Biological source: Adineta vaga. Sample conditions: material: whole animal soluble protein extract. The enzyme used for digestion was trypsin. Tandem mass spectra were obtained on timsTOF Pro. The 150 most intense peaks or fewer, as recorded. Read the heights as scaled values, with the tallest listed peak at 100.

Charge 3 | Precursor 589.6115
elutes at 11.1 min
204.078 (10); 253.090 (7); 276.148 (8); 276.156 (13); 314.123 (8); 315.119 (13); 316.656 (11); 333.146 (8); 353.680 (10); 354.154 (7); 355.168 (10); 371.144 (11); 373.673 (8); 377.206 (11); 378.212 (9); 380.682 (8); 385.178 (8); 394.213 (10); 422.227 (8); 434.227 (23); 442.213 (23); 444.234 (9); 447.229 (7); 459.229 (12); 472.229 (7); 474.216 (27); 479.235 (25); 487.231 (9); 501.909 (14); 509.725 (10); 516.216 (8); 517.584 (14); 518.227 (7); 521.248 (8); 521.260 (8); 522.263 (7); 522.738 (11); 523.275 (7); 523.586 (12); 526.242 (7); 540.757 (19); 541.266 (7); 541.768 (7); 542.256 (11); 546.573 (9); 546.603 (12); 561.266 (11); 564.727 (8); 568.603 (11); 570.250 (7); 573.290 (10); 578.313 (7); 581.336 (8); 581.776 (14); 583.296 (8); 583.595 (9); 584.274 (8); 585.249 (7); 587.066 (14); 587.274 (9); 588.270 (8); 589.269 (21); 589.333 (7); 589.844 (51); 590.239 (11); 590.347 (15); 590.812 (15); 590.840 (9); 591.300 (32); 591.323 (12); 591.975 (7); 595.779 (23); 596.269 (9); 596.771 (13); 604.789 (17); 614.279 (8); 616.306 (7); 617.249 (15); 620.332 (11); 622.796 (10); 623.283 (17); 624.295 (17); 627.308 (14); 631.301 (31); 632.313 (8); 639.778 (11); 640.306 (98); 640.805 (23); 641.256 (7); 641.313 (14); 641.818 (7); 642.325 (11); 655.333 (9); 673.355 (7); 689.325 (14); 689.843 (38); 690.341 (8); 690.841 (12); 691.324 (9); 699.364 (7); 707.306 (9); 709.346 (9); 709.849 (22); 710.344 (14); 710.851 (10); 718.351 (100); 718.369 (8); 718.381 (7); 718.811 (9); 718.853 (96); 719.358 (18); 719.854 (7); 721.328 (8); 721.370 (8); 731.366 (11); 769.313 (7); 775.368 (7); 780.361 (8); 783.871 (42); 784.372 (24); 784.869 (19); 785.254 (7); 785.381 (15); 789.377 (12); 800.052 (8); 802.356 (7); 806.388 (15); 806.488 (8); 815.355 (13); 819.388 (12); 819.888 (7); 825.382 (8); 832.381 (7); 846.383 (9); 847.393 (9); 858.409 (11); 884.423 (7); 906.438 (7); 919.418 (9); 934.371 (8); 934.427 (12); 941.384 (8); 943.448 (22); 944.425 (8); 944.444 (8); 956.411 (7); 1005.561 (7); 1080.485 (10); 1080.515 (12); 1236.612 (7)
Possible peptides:
  EAMGVAQHHDAVSGTEK (99%)
Modifications: none | Formula: C72H115N23O27S | Calculated mass: 1765.8053 Da | Error: +4.1 ppm | Bond coverage: 14 of 16 | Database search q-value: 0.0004 | Specificity: one end was not made by the enzyme | Residues whose order the peaks leave open: D10-A11, E16-K17
Fragment assignments:
718.35: y14^2
640.31: y12^2
783.87: y15^2
689.84: y13^2
631.30: y12-H2O^2
479.24: y14^3
784.37: y15^2 iso1
434.23: y4
595.78: y11-H2O^2
640.81: y12^2 iso1
943.45: y9
709.85: y14-NH3^2
540.76: y10^2
784.87: y15^2 iso2
604.79: y11^2
806.39: y8
276.16: y2
789.38: y8-NH3
819.39: y16^2
1080.52: y10
690.84: y13^2 iso2
371.14: b4-H2O
377.21: y3
620.33: y6
709.35: y14-H2O^2
596.27: y11-NH3^2
690.34: y13^2 iso1
521.26: y5
314.12: b3-H2O
944.44: y9 iso1
472.23: y9^2
802.36: b16-NH3^2
775.37: y15-NH3^2
819.89: y16^2 iso1
673.36: y7-H2O